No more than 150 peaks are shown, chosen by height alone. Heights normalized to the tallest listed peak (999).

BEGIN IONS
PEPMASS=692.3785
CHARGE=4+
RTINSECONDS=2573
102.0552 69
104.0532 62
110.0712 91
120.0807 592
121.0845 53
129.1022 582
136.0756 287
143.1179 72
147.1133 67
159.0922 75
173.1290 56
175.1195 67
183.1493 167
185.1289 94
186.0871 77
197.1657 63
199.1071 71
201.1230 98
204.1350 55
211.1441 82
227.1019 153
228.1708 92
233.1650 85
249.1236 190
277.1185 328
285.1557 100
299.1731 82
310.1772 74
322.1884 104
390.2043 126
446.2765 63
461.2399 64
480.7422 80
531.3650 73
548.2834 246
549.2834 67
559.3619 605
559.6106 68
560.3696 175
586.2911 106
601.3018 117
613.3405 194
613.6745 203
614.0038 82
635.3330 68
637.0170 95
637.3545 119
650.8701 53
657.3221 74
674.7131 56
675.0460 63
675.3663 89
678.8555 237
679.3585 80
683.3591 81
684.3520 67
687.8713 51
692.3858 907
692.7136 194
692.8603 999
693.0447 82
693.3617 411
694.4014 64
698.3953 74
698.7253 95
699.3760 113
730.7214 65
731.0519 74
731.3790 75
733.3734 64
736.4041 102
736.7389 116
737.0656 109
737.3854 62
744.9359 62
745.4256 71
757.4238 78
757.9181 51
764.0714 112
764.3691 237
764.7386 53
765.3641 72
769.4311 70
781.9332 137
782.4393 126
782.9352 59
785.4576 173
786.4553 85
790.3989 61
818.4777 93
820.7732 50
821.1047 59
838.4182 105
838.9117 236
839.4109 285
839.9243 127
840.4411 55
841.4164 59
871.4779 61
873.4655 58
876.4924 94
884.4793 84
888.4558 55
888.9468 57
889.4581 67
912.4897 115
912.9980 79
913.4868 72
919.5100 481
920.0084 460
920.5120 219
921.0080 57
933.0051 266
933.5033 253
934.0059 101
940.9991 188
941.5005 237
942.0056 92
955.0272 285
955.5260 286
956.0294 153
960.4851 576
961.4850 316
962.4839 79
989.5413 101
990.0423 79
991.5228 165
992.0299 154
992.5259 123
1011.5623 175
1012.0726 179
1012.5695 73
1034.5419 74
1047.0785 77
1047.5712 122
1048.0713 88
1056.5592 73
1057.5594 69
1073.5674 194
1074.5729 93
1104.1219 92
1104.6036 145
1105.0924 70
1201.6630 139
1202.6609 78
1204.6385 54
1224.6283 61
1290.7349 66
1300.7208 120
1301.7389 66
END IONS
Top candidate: KFLGLPETGGGFYVVKLPVYGSFYK
Assignment confidence: 99%
Not ruled out: n/a
Formula: C137H200N28O33; Mass error: +0.6 ppm; Matched intensity: 32%; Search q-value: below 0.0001; Observed mass: 2765.485 Da
Assigned peaks: 147.1133: y1 | 310.1772: y2 | 601.3018: y5 | 764.3691: y6 | 960.4851: y8 | 480.7422: y8²⁺ | 1073.5674: y9 | 1201.6630: y10 | 1300.7208: y11 | 650.8701: y11²⁺ | 781.9332: y13²⁺ | 912.4897: y16²⁺ | 940.9991: y17²⁺ | 991.5228: y18²⁺ | 446.2765: b4 | 559.3619: b5 | 785.4576: b7 | 1204.6385: b12 | 684.3520: b13²⁺ | 129.1022: y1-H2O | 531.3650: a5 | 687.8713: prec-H2O⁴⁺ | 102.0552: Imm-E | 120.0807: Imm-F | 136.0756: Imm-Y | 121.0845: Imm-F isotope | 560.3696: b5 isotope | 782.4393: y13²⁺ isotope | 782.9352: y13²⁺ 2nd isotope | 786.4553: b7 isotope | 912.9980: y16²⁺ isotope | 941.5005: y17²⁺ isotope | 942.0056: y17²⁺ 2nd isotope | 961.4850: y8 isotope | 962.4839: y8 2nd isotope | 992.0299: y18²⁺ isotope | 992.5259: y18²⁺ 2nd isotope | 1074.5729: y9 isotope | 1202.6609: y10 isotope

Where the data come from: The sample was obtained from Akkermansia muciniphila ATCC BAA-835. The sample: strain: MucT (ATCC BAA-835); material: cells; medium: basal medium; treatment: vehicle control; time: 12 h. Protein cleavage by trypsin. Instrument = Orbitrap Exploris 480; fragmentation = HCD.